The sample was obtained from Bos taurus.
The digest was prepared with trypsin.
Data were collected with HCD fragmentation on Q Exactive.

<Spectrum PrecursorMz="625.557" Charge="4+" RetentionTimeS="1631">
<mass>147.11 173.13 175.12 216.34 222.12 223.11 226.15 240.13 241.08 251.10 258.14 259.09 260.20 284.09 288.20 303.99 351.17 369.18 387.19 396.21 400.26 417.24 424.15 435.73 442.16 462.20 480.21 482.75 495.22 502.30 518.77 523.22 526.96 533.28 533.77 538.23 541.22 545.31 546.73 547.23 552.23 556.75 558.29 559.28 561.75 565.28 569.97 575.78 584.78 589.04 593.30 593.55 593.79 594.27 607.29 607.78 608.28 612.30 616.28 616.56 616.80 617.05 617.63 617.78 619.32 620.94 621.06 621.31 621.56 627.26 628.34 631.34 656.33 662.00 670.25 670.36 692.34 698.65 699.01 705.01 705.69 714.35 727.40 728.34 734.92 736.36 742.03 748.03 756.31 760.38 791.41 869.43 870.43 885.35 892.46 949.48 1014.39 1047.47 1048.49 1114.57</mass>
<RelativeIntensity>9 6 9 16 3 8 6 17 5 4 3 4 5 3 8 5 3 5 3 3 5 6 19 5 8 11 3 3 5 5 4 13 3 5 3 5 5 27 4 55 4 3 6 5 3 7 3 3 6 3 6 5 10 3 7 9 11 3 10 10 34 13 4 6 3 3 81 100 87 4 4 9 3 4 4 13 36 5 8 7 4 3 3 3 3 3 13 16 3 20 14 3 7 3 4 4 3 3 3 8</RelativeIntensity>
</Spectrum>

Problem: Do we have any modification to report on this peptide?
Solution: No, nothing to report.

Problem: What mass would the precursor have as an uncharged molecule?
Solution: Evaluating 4 × (m/z − 1.00728) gives 2498.199 Da.

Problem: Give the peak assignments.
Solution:
m/z 147.11: y1
m/z 260.20: y2
m/z 502.30: y4
m/z 631.34: y5
m/z 760.38: y6
m/z 1114.57: y10
m/z 670.36: y12^2
m/z 662.00: y17^3
m/z 705.01: y18^3
m/z 748.03: y19^3
m/z 593.30: y20^4
m/z 258.14: b2
m/z 387.19: b3
m/z 240.13: b2-18
m/z 369.18: b3-18
m/z 627.26: b5-18
m/z 756.31: b6-18
m/z 885.35: b7-18
m/z 1014.39: b8-18
m/z 1047.47: b18-18^2
m/z 621.06: precursor-18^4
m/z 621.31: precursor-17^4
m/z 593.55: y20^4 isotope
m/z 593.79: y20^4 2nd isotope
m/z 621.56: precursor-17^4 isotope

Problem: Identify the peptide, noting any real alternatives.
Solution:
1. EKEEEEEEKPKPGSIEENQLK (confidence 0.99)